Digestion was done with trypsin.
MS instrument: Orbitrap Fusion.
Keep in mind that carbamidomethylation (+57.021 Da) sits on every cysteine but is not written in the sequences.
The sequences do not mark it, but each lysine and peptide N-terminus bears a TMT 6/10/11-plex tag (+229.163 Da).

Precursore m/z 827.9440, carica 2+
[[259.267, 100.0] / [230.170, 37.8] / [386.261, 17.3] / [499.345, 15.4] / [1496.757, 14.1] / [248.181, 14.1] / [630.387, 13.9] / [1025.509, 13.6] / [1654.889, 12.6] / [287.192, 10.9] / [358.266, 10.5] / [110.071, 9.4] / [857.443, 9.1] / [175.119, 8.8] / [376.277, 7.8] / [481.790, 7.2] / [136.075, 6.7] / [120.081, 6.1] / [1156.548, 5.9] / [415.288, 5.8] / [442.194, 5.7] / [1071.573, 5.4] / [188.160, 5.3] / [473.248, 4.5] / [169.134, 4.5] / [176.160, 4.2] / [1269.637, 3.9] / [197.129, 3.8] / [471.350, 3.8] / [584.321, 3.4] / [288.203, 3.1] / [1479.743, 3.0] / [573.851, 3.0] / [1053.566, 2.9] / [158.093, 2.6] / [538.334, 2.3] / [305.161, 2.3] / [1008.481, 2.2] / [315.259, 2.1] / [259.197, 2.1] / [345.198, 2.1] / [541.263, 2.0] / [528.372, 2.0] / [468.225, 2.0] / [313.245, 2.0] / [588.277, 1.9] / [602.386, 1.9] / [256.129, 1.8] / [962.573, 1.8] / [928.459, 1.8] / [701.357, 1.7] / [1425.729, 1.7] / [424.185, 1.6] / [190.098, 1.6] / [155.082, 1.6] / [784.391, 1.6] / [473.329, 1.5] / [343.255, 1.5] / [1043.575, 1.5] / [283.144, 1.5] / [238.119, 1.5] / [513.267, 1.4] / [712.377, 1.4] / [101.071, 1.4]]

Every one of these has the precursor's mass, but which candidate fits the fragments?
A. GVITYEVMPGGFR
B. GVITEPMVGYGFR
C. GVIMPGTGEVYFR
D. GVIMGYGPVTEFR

Chosen: C (GVIMPGTGEVYFR). Series b and y, matched ions: 6 for A, 6 for B, 11 for C and 8 for D.

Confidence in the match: almost certain
Peak annotations: 120.08 is F immonium, 136.08 is Y immonium, 158.09 is y1-NH3, 175.12 is y1, 230.17 is tag ion, 238.12 is internal-PGT-H2O, 256.13 is internal-PGT, 259.20 is a1, 287.19 is b1, 305.16 is y2-NH3, 358.27 is a2, 386.26 is b2, 442.19 is internal-PGTGE, 468.23 is y3-NH3, 471.35 is a3, 499.35 is b3, 541.26 is internal-PGTGEV, 584.32 is y4, 630.39 is b4, 928.46 is y8, 1008.48 is y9-NH3, 1025.51 is y9, 1043.58 is a9, 1053.57 is b9-H2O, 1071.57 is b9, 1156.55 is y10, 1269.64 is y11, 1654.89 is parent